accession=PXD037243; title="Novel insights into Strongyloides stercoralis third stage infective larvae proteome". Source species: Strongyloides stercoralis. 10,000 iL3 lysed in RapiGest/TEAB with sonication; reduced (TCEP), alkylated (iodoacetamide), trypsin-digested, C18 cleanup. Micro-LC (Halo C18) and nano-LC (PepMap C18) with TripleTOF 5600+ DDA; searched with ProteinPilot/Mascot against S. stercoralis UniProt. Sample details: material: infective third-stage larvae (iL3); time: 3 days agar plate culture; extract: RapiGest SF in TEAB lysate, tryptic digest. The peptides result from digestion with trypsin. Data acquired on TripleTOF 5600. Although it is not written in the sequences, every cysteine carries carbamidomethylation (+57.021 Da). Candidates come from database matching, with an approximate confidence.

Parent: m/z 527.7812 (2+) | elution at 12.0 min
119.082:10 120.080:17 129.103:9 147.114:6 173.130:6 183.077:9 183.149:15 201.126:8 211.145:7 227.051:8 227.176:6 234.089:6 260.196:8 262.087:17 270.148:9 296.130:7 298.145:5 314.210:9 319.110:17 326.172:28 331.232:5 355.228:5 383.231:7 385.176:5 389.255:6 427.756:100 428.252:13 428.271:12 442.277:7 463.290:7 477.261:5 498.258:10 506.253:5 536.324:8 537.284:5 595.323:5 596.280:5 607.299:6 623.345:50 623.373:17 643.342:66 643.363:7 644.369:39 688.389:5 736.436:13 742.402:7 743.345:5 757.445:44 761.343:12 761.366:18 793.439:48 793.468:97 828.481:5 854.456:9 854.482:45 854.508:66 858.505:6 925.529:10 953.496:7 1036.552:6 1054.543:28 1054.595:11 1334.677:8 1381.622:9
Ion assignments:
y(3) +LTR	389.255
y(4) +F	536.324
y(6) +IS	736.436
y(7) +G	793.468
y(8) +C	953.496
b(2) +TC	262.087
b(3) +G	319.110
b(7)-H2O	761.366
a(2)	234.089
precursor	1054.543
imm. F	120.080
Peptide matches:
* TCGISFLTR: probable
Elemental formula: C45H75N13O14S; Calculated mass: 1053.5277 Da; Intensity explained: 22%; Observed mass: 1053.548 Da